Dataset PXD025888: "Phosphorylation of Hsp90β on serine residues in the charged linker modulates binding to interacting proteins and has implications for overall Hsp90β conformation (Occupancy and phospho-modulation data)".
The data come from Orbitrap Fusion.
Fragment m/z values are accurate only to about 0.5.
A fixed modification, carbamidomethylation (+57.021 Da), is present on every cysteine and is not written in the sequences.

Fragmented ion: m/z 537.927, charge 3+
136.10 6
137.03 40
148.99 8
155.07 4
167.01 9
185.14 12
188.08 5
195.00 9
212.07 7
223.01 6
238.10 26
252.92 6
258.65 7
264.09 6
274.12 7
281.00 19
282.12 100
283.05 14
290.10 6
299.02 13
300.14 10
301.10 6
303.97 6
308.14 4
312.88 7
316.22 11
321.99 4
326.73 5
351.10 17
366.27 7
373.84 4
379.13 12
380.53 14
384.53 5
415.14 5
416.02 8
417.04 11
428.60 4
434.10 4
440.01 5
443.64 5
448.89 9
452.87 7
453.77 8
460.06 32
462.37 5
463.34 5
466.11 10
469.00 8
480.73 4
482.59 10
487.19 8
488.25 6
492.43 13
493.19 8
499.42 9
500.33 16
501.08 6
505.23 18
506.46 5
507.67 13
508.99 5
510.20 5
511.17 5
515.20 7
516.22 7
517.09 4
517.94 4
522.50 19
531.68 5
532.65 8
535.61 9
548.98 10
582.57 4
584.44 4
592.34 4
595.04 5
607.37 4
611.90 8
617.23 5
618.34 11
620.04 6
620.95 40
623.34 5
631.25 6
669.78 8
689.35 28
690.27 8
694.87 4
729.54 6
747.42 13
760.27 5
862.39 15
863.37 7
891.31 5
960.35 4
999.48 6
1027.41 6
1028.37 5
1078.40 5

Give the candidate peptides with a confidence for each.
K[Label:13C(6)15N(2)]HGLAHDEMK[Label:13C(6)15N(2)]S[Phospho]PR[Label:13C(6)15N(4)] 99%

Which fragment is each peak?
185.14 (y1), 282.12 (y2), 960.35 (y7), 480.73 (y7++), 669.78 (y11++), 274.12 (b2), 515.20 (b5), 326.73 (b6++), 448.89 (b8++), 1027.41 (b9), 351.10 (y3-H3PO4), 618.34 (y5-H3PO4), 747.42 (y6-H3PO4), 862.39 (y7-H3PO4), 500.33 (y8-H3PO4++), 620.95 (y11-H3PO4++), 689.35 (y12-H3PO4++), 460.06 (y12-H3PO4+++), 863.37 (y7-H3PO4 isotope)

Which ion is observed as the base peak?
That peak, m/z 282.12, is y2: the last 2 residues (PR), charge 1+.

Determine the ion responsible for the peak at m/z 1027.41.
That peak, m/z 1027.41, is b9: the first 9 residues (KHGLAHDEM), charge 1+.

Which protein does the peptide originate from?
Thyroid hormone receptor-associated protein 3 (THRAP3, Q9Y2W1), residues 688 to 700.

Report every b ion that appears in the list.
b2, b5, b6, b8 and b9.